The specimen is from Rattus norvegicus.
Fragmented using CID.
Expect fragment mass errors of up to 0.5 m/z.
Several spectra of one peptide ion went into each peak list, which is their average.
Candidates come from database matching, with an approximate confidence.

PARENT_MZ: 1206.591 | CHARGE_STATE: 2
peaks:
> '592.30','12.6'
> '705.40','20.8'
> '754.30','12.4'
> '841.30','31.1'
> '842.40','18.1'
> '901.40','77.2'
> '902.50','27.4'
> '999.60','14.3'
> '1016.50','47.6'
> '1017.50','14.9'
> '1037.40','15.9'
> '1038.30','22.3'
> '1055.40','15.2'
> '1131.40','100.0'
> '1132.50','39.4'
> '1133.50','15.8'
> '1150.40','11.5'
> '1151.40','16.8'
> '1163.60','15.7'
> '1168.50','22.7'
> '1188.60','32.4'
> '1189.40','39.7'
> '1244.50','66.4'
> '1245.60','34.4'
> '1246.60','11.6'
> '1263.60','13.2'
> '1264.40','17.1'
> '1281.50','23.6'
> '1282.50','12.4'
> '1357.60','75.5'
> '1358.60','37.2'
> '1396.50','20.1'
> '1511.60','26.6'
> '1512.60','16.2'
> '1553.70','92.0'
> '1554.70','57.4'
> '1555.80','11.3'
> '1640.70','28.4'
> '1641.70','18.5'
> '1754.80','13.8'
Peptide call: EWVDQNSPVLLDDPVLC(+57.02)DVAK
Conf.: very high
Modified residues: carbamidomethylation on C17
Formula: C106H166N26O36S
Share of listed intensity explained: 88%
Backbone bonds with an ion: 11 of 20
Fragment matches: 592.30 [y5] | 705.40 [y6] | 754.30 [b6-H2O] | 841.30 [b7-H2O] | 842.40 [b7-H2O iso1] | 901.40 [y8] | 902.50 [y8 iso1] | 999.60 [y18²⁺] | 1016.50 [y9] | 1017.50 [y9 iso1] | 1037.40 [b9-H2O] | 1038.30 [b9-NH3] | 1055.40 [b9] | 1131.40 [y10] | 1132.50 [y10 iso1] | 1150.40 [b10-H2O] | 1151.40 [b10-NH3] | 1168.50 [b10] | 1244.50 [y11] | 1245.60 [y11 iso1] | 1263.60 [b11-H2O] | 1281.50 [b11] | 1282.50 [b11 iso1] | 1357.60 [y12] | 1358.60 [y12 iso1] | 1396.50 [b12] | 1511.60 [b13] | 1512.60 [b13 iso1] | 1553.70 [y14] | 1554.70 [y14 iso1] | 1640.70 [y15] | 1641.70 [y15 iso1] | 1754.80 [y16]